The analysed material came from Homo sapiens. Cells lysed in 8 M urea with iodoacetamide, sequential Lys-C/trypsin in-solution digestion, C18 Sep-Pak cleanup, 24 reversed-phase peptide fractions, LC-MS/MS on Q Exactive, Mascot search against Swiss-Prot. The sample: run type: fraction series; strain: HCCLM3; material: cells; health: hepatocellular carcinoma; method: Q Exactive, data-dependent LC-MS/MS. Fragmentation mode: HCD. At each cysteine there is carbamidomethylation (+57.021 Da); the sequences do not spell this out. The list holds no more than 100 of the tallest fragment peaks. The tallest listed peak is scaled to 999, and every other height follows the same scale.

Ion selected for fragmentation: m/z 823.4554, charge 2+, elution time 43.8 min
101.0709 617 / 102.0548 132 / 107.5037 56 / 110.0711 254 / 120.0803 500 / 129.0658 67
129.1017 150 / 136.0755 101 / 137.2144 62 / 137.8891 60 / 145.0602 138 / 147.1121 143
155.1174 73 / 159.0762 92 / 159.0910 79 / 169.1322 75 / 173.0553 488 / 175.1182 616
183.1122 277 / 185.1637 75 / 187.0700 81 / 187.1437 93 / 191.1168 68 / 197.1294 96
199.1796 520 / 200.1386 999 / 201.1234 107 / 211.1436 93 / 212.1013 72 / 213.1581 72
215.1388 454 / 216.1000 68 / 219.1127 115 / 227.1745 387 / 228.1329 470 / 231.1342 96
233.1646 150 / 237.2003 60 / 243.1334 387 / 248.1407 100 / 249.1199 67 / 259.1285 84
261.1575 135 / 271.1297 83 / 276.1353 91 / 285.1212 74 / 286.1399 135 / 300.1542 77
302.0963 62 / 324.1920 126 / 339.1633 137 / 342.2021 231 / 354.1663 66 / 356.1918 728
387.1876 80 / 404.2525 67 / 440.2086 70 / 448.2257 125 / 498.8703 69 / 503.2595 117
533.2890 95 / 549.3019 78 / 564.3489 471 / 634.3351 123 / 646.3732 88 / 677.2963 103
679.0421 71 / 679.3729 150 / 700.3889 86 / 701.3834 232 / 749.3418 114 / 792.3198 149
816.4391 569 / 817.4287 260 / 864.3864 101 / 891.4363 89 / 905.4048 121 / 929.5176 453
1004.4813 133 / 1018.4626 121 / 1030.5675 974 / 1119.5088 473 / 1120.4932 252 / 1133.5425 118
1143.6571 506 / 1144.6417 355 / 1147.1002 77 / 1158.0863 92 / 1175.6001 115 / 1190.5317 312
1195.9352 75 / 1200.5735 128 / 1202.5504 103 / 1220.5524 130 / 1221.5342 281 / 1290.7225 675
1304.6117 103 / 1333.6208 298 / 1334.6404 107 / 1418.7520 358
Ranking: {"NLQFLTLHDYLLR": "high"}
Modified residues: none
Formula: C77H120N20O20
Error: -1.5 ppm
Explained intensity: 54%
Cleavages seen: 9 of 12
From protein: RNA helicase aquarius (AQR, O60306)
Organism: Homo sapiens
Precursor neutral mass: 1644.896 Da
Residues the ladder does not order: N1-L2, Y10-L12
Ions assigned: 101.0709 = immonium Q, 110.0711 = immonium H, 120.0803 = immonium F, 136.0755 = immonium Y, 175.1182 = y1, 187.1437 = int LT-CO, 197.1294 = int LT-H2O, 199.1796 = int LL-CO, 200.1386 = a2, 215.1388 = int LT, 227.1745 = int LL, 228.1329 = b2, 233.1646 = int FL-CO, 248.1407 = int QF-CO, 261.1575 = int FL, 276.1353 = int QF, 339.1633 = b3-NH3, 356.1918 = b3, 503.2595 = b4, 564.3489 = y4, 679.3729 = y5, 701.3834 = y11-NH3²⁺, 816.4391 = y6, 929.5176 = y7, 1030.5675 = y8, 1143.6571 = y9, 1290.7225 = y10, 1418.7520 = y11